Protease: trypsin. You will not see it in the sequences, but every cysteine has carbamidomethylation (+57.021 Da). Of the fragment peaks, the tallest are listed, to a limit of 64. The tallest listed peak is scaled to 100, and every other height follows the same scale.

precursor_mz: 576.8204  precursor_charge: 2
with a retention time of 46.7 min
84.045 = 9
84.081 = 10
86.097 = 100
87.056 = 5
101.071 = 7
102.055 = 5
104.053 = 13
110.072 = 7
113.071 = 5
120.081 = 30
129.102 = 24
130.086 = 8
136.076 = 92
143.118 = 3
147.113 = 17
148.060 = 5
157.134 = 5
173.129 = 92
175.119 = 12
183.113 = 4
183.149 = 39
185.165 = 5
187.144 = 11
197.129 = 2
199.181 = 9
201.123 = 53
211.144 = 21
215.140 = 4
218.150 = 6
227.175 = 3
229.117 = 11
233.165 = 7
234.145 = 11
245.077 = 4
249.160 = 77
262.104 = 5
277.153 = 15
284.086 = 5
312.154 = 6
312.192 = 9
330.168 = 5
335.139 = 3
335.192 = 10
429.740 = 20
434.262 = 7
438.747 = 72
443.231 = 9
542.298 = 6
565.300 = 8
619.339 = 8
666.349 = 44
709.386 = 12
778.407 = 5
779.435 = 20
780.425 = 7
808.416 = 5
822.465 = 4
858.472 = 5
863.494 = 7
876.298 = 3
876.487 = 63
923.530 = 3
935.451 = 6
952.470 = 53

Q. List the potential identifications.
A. LYPLTMVTSK 0.99

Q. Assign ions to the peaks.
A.
mz,ion
147.113,y1 +K
234.145,y2 +S
335.192,y3 +T
434.262,y4 +V
565.300,y5 +M
666.349,y6 +T
779.435,y7 +L
876.487,y8 +P
438.747,y8 2+
277.153,b2 +LY
129.102,y1-H2O
130.086,y1-NH3
858.472,y8-H2O
429.740,y8-H2O 2+
249.160,a2
173.129,int(VT-CO)
183.113,int(VT-H2O)
183.149,int(PL-CO)
187.144,int(LT-CO)
197.129,int(LT-H2O)
201.123,int(VT)
211.144,int(PL)
215.140,int(LT)
312.192,int(PLT)
443.231,int(PLTM)
542.298,int(PLTMV)
84.081,imm. K-NH3
86.097,imm. L/I
104.053,imm. M
136.076,imm. Y

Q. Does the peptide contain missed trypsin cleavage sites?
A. None were missed.